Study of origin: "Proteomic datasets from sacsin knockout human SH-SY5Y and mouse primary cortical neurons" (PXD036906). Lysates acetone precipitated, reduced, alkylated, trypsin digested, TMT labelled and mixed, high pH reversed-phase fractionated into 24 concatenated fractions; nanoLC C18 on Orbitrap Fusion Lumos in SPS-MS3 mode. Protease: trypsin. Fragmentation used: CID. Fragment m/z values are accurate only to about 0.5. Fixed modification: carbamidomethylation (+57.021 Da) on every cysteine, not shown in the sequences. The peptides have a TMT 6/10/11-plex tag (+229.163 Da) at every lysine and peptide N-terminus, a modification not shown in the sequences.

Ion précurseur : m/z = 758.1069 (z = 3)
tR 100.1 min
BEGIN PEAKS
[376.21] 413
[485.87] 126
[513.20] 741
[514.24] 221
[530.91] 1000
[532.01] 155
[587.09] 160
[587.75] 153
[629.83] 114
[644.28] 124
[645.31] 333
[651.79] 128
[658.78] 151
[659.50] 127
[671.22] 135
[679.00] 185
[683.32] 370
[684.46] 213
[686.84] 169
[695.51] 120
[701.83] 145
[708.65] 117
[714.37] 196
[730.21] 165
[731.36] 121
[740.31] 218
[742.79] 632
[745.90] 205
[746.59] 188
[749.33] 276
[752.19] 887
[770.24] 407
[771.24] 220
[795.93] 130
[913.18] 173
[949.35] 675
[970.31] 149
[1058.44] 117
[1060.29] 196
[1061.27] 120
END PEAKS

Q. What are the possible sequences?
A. TLNLAGNFLESLSGLHK [99%]

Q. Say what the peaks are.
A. 376.21 [y1], 513.20 [y2], 514.24 [y2+i], 530.91 [b8^2], 587.09 [b9^2], 651.79 [b10^2], 671.22 [b4], 683.32 [y4], 684.46 [y4+i], 695.51 [b11^2], 714.37 [a5], 742.79 [b12-18^2], 770.24 [y5], 771.24 [y5+i], 949.35 [b16^2], 970.31 [y7], 1060.29 [b8], 1061.27 [b8+i]